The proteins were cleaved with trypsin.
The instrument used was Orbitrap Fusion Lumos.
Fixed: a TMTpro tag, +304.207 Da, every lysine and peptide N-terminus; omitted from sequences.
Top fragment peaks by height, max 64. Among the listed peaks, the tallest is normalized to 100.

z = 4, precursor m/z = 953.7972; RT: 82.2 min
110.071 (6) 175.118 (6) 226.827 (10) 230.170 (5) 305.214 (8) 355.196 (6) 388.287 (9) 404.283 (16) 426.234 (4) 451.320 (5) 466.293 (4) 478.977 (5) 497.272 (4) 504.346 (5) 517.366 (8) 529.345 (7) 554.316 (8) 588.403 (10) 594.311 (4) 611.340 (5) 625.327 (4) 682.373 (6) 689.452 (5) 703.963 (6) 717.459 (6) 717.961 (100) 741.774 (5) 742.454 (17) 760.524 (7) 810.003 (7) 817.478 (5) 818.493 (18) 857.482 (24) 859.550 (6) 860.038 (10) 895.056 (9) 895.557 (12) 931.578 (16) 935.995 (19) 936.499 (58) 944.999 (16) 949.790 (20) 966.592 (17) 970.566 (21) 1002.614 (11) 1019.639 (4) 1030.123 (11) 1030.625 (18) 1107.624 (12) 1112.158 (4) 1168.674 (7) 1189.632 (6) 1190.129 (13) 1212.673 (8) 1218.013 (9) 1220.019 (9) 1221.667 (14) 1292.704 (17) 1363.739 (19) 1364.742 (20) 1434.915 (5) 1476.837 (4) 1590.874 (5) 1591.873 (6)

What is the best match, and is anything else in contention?
VLATEIAKPSVAAAQYNIAANHIDNVQIIR
Match confidence: almost certain, 99%
Also possible: -

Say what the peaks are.
  717.961 b8^2+
  857.482 y7
  970.566 y8
  1364.742 y12 isotope
  1363.739 y12
  818.493 b5
  1030.625 b15^2+ isotope
  1292.704 y11
  742.454 y6
  931.578 b6
  404.283 b1
  1221.667 y10
  1190.129 y22^2+ isotope
  895.557 b12^2+ isotope
  1107.624 y9
  1002.614 b7
  1030.123 b15^2+
  588.403 b3
  895.056 b12^2+
  305.214 cleaved tag
  554.316 y9^2+
  517.366 b2
  1168.674 b17^2+
  529.345 y4
  810.003 b10^2+
  1591.873 y14 isotope
  175.118 y1
  1189.632 y22^2+
  682.373 y12^2+
  355.196 int PSVA
  110.071 H immonium
  689.452 b4
  1590.874 y14
  1434.915 b8
  611.340 y10^2+
  504.346 int AK
  426.234 int PSVAA
  1476.837 y13
  497.272 int PSVAAA

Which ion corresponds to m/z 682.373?
Peak at m/z 682.373, assigned y12^2+: the last 12 residues (AANHIDNVQIIR), charge 2+.

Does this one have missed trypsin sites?
Count: 0.

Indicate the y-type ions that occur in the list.
y1, y4, y6, y7, y8, y9, y10, y11, y12, y13, y14 and y22.

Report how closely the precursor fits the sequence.
-0.2 ppm, based on a calculated m/z of 953.7974.